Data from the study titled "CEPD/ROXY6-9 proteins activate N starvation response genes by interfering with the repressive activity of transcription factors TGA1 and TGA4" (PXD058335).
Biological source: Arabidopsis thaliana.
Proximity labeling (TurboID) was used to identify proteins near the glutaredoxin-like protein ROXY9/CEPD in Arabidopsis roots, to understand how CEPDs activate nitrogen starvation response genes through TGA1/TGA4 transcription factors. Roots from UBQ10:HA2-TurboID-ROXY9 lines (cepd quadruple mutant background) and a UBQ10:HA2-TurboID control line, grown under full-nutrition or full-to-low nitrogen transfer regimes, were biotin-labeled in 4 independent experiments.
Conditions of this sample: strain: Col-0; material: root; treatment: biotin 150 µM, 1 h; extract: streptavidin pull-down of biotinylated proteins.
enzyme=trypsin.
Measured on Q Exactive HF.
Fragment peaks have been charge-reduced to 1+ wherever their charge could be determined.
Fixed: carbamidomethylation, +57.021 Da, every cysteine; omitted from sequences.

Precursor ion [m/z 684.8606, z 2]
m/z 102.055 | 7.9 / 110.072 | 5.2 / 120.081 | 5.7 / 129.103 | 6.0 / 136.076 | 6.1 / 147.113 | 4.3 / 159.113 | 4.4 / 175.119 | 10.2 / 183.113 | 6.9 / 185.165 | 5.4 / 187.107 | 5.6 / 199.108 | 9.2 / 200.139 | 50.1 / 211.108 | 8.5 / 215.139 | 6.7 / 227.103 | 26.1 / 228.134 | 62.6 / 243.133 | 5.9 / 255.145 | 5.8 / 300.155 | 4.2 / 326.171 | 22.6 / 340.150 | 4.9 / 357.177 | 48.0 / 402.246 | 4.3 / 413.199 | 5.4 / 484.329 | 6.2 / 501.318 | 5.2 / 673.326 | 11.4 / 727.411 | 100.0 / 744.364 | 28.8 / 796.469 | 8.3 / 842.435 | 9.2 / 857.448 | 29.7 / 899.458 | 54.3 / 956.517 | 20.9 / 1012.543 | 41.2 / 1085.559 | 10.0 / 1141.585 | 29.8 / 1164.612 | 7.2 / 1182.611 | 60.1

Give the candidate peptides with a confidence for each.
1. NLEIGDPEVQVR [0.99]

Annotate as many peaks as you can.
727.41 y6; 228.13 b2; 899.46 y8; 200.14 a2; 357.18 b3; 1012.54 y9; 1141.59 y10; 227.10 int(PE); 326.17 int(PEV); 175.12 y1; 199.11 int(PE-CO); 842.44 y7; 211.11 b2-NH3; 102.06 imm. E; 215.14 int(LE-CO); 243.13 int(LE); 501.32 y4; 340.15 b3-NH3; 402.25 y3; 300.16 int(EIG)